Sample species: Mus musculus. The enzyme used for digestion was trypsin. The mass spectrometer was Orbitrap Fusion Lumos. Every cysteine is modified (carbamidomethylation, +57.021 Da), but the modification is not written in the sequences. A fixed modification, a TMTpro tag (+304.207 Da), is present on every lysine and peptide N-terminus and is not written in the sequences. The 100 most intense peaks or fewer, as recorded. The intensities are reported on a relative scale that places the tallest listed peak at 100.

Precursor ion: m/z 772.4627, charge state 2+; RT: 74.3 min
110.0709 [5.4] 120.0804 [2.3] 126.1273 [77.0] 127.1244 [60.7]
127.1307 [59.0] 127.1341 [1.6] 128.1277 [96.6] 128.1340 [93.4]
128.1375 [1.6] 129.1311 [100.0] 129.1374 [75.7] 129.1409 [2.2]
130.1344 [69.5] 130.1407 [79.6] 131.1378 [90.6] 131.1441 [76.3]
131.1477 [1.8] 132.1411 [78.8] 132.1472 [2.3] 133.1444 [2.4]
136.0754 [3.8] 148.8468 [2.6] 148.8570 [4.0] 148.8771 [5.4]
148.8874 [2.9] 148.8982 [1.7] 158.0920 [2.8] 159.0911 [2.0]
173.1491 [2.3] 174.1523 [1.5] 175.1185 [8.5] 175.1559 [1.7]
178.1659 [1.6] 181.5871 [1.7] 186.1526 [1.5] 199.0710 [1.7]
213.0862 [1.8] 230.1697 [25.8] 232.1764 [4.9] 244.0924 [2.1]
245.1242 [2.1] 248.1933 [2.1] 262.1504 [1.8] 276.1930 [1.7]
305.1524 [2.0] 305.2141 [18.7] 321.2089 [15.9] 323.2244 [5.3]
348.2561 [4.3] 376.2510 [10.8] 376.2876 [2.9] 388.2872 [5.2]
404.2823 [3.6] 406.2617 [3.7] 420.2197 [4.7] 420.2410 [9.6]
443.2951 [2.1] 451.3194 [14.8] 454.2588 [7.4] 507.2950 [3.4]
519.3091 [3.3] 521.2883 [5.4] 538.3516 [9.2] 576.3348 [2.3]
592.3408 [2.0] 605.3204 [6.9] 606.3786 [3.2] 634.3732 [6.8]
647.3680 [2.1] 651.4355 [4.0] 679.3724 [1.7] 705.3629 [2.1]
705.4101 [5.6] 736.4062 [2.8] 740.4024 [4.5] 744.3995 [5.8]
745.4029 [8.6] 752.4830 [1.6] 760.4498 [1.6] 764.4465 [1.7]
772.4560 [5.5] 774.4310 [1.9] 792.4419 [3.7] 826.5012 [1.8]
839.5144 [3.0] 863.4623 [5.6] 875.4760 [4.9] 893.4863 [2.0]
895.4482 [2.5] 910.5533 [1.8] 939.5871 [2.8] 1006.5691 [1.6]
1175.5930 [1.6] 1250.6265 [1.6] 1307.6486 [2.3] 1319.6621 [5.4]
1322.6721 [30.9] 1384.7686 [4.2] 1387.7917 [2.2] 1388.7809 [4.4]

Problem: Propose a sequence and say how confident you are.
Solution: DTLASTLSK
Confidence: 0.99
Other contenders: -

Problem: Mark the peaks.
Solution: reporter at 126.1273, reporter at 127.1244, reporter at 127.1307, reporter at 127.1341, reporter at 128.1277, reporter at 128.1340, reporter at 128.1375, reporter at 129.1311, reporter at 129.1374, reporter at 129.1409, reporter at 130.1344, reporter at 130.1407, reporter at 131.1378, reporter at 131.1441, reporter at 131.1477, reporter at 132.1411, reporter at 132.1472, reporter at 133.1444, tag ion at 305.2141, b1 at 420.2410, y1 at 451.3194, b2 at 521.2883, y2 at 538.3516, a3 at 606.3786, b3 at 634.3732, y3 at 651.4355, b4 at 705.4101, y4 at 752.4830, a5 at 764.4465, b5-H2O at 774.4310, b5 at 792.4419, y5 at 839.5144, b6-H2O at 875.4760, b6 at 893.4863, y6 at 910.5533, b7 at 1006.5691